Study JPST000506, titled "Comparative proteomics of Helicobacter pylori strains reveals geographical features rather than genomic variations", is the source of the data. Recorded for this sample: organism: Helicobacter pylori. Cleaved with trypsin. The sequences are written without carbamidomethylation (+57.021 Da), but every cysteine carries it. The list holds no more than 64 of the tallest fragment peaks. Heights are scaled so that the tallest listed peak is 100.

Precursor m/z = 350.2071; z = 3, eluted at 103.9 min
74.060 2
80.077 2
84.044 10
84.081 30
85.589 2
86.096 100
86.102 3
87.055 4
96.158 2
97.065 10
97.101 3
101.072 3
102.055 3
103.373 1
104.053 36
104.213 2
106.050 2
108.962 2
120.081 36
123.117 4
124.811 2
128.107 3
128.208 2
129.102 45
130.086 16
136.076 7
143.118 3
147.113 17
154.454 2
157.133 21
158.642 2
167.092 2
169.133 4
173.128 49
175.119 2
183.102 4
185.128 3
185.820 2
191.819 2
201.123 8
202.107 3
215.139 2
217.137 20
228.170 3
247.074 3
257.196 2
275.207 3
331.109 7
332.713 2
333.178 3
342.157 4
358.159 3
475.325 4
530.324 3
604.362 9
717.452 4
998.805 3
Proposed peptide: SLMLESLKK
Confidence: 0.98
Alternative assignments: n/a
Mods: none | Chemical formula: C46H85N11O14S | Theoretical neutral mass: 1047.5998 Da | Mass error: -0.3 ppm | Explained intensity: 64% | Backbone bonds with an ion: 6 of 8 | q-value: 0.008
Peak labels:
| m/z | ion |
|---|---|
| 147.113 | y1 |
| 74.060 | y1++ |
| 275.207 | y2 |
| 475.325 | y4 |
| 604.362 | y5 |
| 717.452 | y6 |
| 201.123 | b2 |
| 129.102 | y1-H2O |
| 130.086 | y1-NH3 |
| 257.196 | y2-H2O |
| 173.128 | a2 |
| 84.044 | immonium E-H2O |
| 84.081 | immonium K-NH3 |
| 86.096 | immonium L/I |
| 102.055 | immonium E |
| 104.053 | immonium M |